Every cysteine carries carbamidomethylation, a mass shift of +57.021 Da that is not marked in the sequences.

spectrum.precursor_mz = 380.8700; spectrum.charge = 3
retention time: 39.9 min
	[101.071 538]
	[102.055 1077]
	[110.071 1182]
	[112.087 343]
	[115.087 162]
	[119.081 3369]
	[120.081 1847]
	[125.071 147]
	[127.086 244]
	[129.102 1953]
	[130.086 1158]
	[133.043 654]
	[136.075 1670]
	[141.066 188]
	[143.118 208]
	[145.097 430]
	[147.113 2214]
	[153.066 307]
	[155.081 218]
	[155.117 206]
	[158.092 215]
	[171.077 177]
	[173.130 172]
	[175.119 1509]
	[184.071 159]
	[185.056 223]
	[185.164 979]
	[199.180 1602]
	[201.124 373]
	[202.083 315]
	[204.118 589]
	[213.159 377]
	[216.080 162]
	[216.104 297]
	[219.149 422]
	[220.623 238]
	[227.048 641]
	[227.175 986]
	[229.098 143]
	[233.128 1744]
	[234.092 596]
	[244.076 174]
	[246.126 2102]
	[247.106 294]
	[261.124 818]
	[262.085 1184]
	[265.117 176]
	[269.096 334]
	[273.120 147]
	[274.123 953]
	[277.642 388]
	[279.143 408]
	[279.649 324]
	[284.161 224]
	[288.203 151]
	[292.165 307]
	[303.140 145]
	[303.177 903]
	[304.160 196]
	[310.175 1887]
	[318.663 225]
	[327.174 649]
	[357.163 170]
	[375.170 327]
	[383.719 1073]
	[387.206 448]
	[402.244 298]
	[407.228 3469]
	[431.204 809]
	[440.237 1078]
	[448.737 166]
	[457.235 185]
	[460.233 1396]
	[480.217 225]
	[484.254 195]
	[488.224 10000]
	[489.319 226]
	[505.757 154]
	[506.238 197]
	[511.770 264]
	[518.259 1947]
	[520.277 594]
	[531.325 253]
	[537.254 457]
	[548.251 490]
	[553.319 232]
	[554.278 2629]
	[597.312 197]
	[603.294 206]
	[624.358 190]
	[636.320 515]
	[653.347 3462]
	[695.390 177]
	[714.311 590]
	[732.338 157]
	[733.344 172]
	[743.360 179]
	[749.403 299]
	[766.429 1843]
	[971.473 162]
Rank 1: TCLLVNHQR (confidence 0.99)
Elemental formula: C47H81N17O14S
Share of listed intensity explained: 28%
Bonds covered: 8 of 8
Measured neutral mass: 1139.588 Da
Order not fixed by the main ion series: none
Fragment assignments: imm(Q) = 101.07, imm(H) = 110.07, imm(R-NH3) = 112.09, imm(C(cam)) = 133.04, y1-NH3 = 158.09, y1 = 175.12, y3^2+ = 220.62, a2 = 234.09, b2-H2O = 244.08, b2 = 262.09, y4^2+ = 277.64, y2 = 303.18, y5-NH3^2+ = 318.66, y5^2+ = 327.17, b3-H2O = 357.16, b3 = 375.17, y6^2+ = 383.72, int(CLL) = 387.21, y3 = 440.24, y8^2+ = 520.28, y4-NH3 = 537.25, y4 = 554.28, y5-NH3 = 636.32, y5 = 653.35, y6-NH3 = 749.40, y6 = 766.43

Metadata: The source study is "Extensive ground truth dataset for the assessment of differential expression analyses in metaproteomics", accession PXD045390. Protein digestion was performed with trypsin. Fragmentation by HCD; spectra measured on Orbitrap Exploris 480.